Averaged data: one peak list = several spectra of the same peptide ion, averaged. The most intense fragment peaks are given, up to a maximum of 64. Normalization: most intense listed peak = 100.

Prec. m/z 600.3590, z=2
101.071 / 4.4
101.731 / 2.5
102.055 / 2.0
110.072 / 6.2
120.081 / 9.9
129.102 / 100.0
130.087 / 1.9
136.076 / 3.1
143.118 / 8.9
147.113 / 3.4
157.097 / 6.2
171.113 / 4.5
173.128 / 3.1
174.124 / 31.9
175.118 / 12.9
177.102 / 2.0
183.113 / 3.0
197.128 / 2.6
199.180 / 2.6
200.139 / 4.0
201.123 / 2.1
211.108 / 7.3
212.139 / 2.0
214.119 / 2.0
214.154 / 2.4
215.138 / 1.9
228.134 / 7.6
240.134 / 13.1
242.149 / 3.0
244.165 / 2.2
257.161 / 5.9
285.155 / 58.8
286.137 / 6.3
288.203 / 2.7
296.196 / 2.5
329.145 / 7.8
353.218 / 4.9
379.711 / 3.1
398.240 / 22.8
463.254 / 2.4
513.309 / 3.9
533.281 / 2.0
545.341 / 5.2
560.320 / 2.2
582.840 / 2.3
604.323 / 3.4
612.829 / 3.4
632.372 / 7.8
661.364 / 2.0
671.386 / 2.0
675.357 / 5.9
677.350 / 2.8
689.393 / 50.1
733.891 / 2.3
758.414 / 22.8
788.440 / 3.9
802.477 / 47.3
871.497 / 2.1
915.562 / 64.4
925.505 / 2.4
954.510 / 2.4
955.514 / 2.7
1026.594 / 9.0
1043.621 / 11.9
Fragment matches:
- y1 +R, 175.118
- y2 +L, 288.203
- y5 +GSI, 545.341
- y6 +S, 632.372
- y7 +G, 689.393
- y8 +L, 802.477
- y9 +L, 915.562
- y10 +Q, 1043.621
- b1 +(+57.02)-V, 157.097
- b2 +Q, 285.155
- b3 +L, 398.240
- y7-H2O, 671.386
- y10-NH3, 1026.594
- y10-H2O^2, 513.309
- a1, 129.102
- a2, 257.161
- LG-CO internal, 143.118
- LG internal, 171.113
- SI-CO internal, 173.128
- SI-H2O internal, 183.113
- SI internal, 201.123
- QL-CO internal, 214.154
- QL internal, 242.149
- imm(Q), 101.071
Assignment: (+57.02)-VQLLGSGSILR (0.99)
Chemical formula: C52H94N16O16; Calculated monoisotopic mass: 1198.7034 Da; From protein: Pyruvate dehydrogenase E1 component (aceE, P0AFG8); Position in protein: 727-737; Protein's organism: Escherichia coli; Residues the ladder does not order: G7-I9

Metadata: The sample originates from Escherichia coli. Precursor fragmentation: HCD.